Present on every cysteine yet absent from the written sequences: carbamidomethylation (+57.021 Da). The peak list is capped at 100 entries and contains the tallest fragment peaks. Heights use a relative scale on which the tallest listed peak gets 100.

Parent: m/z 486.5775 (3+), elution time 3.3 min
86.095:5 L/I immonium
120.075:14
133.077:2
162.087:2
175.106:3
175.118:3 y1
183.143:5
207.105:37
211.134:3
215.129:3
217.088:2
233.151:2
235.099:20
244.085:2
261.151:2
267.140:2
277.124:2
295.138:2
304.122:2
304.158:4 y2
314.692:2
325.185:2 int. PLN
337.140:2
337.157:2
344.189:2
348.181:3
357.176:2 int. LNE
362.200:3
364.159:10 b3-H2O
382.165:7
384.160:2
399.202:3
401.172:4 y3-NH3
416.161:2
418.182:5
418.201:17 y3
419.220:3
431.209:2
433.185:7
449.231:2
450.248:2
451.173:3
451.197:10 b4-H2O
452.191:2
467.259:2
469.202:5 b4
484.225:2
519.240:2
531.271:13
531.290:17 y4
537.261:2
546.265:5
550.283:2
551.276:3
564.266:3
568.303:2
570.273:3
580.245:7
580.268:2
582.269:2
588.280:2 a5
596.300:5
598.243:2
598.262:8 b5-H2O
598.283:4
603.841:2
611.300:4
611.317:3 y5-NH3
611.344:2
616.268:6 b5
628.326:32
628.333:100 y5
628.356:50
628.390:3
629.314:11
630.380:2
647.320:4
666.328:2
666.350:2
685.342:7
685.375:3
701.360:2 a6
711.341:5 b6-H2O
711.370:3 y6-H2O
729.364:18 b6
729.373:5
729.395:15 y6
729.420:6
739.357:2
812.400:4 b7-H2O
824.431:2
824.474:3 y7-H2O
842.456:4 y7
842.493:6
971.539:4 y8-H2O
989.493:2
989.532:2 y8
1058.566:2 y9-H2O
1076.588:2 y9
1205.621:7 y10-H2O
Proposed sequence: SFFSFLTPLNER
ID confidence: firm, 99%
Calculated mass: 1456.7351 Da; Precursor error: -16.7 ppm; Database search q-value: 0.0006; Residues the ladder does not order: S1-F3

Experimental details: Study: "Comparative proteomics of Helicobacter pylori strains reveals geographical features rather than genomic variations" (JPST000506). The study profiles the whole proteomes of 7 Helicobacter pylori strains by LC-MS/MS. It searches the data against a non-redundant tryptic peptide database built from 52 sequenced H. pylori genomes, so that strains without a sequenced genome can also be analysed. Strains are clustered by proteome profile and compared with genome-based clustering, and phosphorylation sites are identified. Digestion enzyme: trypsin.